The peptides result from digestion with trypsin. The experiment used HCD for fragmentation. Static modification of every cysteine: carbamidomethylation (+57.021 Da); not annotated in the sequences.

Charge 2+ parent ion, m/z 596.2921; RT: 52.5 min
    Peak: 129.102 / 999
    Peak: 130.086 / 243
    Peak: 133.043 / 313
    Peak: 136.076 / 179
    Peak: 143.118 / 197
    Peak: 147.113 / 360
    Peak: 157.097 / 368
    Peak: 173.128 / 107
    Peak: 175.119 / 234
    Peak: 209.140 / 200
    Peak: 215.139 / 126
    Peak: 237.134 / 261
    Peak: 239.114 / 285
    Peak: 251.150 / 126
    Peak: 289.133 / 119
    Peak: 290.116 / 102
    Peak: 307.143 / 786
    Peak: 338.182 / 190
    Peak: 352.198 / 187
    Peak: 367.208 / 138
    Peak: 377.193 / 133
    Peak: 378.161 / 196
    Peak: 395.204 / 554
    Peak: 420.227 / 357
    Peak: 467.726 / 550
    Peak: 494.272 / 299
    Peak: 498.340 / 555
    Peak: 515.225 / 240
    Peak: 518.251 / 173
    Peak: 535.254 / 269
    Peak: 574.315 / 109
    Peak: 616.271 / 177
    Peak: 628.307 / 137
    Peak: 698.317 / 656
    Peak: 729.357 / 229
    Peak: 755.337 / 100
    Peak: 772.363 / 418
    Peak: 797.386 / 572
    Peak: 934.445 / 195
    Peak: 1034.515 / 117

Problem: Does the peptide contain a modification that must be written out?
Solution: The answer is yes: carbamylation on the N-terminus.

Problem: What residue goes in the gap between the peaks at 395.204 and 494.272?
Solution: Delta = 99.068; match: valine (V) (residue mass 99.068).

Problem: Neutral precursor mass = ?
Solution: It comes to 1190.570 Da, via (m/z − 1.00728) × 2.

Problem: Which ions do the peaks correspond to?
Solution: a1 at 129.10, y2 at 307.14, y5 at 698.32, y6 at 797.39, b3 at 395.20, y7(2+) at 467.73, b6 at 772.36, b1 at 157.10, y1 at 147.11, y3 at 420.23, C(cam) immonium at 133.04, b4 at 494.27, internal-TH at 239.11, y4 at 535.25, internal-HV at 237.13, y1-17 at 130.09, internal-HVYD at 515.23, internal-HV-28 at 209.14, y7 at 934.45, internal-THV at 338.18, Y immonium at 136.08, y8(2+) at 518.25, a3 at 367.21, b3-18 at 377.19, y2-18 at 289.13, y2-17 at 290.12

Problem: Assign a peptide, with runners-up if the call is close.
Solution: [+43.0058]-LTHVYDLCK (prob. 0.90)